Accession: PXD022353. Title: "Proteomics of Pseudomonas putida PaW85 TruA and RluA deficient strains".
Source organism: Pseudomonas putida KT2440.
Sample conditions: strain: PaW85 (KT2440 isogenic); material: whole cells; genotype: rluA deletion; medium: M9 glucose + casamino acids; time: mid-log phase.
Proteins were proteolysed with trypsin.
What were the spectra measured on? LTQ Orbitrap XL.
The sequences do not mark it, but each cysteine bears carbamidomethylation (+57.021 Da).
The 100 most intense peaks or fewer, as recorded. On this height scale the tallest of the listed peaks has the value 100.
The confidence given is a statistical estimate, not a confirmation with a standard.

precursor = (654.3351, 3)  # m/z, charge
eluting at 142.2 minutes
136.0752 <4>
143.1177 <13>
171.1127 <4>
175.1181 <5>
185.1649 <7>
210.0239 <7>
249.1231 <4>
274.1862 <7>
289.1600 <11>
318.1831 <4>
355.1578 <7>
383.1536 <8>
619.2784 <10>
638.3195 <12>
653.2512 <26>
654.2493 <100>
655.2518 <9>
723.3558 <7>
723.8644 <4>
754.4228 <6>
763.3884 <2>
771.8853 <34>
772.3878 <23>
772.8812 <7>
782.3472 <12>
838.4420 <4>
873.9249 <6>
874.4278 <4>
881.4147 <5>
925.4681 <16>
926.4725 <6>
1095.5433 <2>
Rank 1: GLFTPGVGHTIVYGASDNR (prob. 99%)
Modifications: none; Chemical formula: C87H133N25O27; Intensity explained: 37%; Bonds covered: 10 of 18; Taxon: Pseudomonas putida; Observed mass: 1959.983 Da; Stretches of unproven order: G1-L2, G6-H9, T10-I11, G14-D17
What each peak is:
imm. Y 136.0752
a2 143.1177
b2 171.1127
y1 175.1181
int FT 249.1231
y2 289.1600
b3 318.1831
y6 619.2784
y14(2+) 723.3558
y15-NH3(2+) 763.3884
y15(2+) 771.8853
y15(2+)+i 772.3878
y7 782.3472
y8 881.4147
y10 1095.5433